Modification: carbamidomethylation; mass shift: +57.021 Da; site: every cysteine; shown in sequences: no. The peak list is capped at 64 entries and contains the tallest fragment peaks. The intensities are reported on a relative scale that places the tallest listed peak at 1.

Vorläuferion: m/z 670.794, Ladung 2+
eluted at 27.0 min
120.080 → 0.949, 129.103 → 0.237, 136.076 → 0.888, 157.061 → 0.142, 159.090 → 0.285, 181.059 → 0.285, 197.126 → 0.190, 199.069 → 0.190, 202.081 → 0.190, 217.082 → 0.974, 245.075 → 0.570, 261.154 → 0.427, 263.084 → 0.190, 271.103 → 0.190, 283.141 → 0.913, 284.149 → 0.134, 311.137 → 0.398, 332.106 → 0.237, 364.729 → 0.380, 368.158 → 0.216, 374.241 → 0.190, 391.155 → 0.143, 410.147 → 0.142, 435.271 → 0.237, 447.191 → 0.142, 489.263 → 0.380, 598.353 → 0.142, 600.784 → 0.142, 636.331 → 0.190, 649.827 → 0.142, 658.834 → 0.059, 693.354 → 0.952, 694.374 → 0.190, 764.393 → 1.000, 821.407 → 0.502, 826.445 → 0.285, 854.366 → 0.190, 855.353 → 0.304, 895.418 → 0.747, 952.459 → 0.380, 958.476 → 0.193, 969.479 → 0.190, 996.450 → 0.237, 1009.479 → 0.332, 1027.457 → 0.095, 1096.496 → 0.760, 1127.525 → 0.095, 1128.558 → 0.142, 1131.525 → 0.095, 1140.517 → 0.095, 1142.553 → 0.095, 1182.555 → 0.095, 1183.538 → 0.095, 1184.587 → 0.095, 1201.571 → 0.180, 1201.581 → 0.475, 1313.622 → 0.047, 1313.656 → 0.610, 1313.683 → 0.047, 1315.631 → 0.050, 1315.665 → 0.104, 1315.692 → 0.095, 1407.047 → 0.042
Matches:
* DESGGMAGFDLNK [very strong]
PTMs: none
Intensity explained: 44%
From protein: Soyasaponin III rhamnosyltransferase (UGT91H8, A0A067XTX4)
Residues: 205-217
Taxon: Cicer arietinum
Stretches of unproven order: D1-E2, N12-K13
Explained peaks:
261.154 y(2)
374.241 y(3)
489.263 y(4)
636.331 y(5)
693.354 y(6)
764.393 y(7)
895.418 y(8)
952.459 y(9)
1009.479 y(10)
1096.496 y(11)
245.075 b(2)
332.106 b(3)
217.082 a(2)
202.081 int(SGG)
120.080 immonium F

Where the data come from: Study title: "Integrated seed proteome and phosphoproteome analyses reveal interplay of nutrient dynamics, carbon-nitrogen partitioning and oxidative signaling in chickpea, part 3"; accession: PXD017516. The sample material stems from Cicer arietinum. The sample: material: seed; extract: TiO2 phosphopeptide enrichment. Protease: trypsin. Spectrometer: TripleTOF 6600.